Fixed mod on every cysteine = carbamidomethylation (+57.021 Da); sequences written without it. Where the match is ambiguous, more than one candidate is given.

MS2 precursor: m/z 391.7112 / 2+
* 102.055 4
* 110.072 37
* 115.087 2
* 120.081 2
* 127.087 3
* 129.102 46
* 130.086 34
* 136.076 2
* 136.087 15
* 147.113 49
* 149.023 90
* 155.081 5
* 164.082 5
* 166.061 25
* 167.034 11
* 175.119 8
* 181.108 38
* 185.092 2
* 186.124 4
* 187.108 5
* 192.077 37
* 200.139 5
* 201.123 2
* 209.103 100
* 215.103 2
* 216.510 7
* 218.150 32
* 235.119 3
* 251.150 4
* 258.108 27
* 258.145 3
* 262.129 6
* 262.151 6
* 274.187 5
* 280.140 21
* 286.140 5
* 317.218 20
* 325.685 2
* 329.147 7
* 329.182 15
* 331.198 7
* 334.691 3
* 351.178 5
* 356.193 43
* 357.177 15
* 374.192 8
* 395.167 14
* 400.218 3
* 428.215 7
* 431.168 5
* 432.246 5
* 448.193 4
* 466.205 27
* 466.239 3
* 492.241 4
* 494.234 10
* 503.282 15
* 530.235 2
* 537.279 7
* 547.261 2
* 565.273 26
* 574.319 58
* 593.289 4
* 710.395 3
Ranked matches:
1) AHAADVAK: near certain
Molecular formula: C33H55N11O11
Precursor mass error: -0.5 ppm
Explained intensity: 67%
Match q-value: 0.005
Observed mass: 781.408 Da
Cleavage: one end was not made by the enzyme
Fragment assignments: [(110.072, "imm. H"), (129.102, "y1-H2O"), (130.086, "y1-NH3"), (147.113, "y1"), (181.108, "a2"), (187.108, "int(DV-CO)"), (200.139, "y2-H2O"), (201.123, "y2-NH3"), (209.103, "b2"), (215.103, "int(DV)"), (218.150, "y2"), (258.108, "int(AAD)"), (262.129, "b3-H2O"), (280.140, "b3"), (286.140, "int(ADV)"), (317.218, "y3"), (351.178, "b4"), (356.193, "y7 2+"), (357.177, "int(AADV)"), (395.167, "int(HAAD)"), (432.246, "y4"), (448.193, "b5-H2O"), (466.205, "b5"), (503.282, "y5"), (537.279, "a6"), (547.261, "b6-H2O"), (565.273, "b6"), (574.319, "y6")]

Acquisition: Experimental condition: organism: microbial mat metagenome (Epsilon- and Gammaproteobacteria); material: filamentous microbial biofilm; setting: shallow-water marine gas vent, about 3 m depth; extract: total protein, Laemmli buffer and urea, in-gel trypsin digest; method: label-free nanoLC-MS/MS, C18, Q Exactive HF, data-dependent acquisition. Enzymatic digestion was performed using trypsin.